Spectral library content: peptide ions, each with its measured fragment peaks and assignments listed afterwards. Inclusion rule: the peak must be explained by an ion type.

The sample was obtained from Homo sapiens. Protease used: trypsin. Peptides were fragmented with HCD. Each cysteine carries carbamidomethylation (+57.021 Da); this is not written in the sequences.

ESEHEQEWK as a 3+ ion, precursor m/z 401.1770
102.0554 | 100 = a1
110.0716 | 59 = immonium H
129.1024 | 100 = y1-18
130.0865 | 57 = y1-17
147.1127 | 90 = y1
159.0917 | 54 = immonium W
199.0717 | 75 = b2-18
249.0981 | 53 = internal EH-18
267.1099 | 30 = internal EH
333.1921 | 95 = y2
428.7006 | 49 = y6^2
444.2246 | 42 = y3-18
462.2359 | 24 = y3
465.1737 | 27 = b4-18
484.2173 | 54 = y7-18^2
536.7385 | 33 = y8^2
573.2650 | 23 = y4-17
594.2208 | 27 = b5-18
719.3370 | 23 = y5
Estimated probability: 0.99

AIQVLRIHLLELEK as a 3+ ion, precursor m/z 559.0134
101.0706 | 11 = immonium Q
110.0715 | 8 = immonium H
129.1025 | 18 = y1-18
130.0864 | 12 = y1-17
147.1128 | 29 = y1
157.1335 | 88 = a2
185.1286 | 18 = b2
258.1457 | 7 = y2-18
276.1561 | 10 = y2
313.1875 | 8 = b3
389.2379 | 8 = y3
466.2983 | 8 = b8^2
518.2798 | 7 = y4
535.3355 | 12 = y13^3
631.3698 | 6 = y5
632.3936 | 18 = y10^2
681.9268 | 45 = y11^2
737.4448 | 22 = y12-17^2
744.4510 | 6 = y6
745.9564 | 100 = y12^2
802.5011 | 8 = y13^2
Estimated probability: 0.99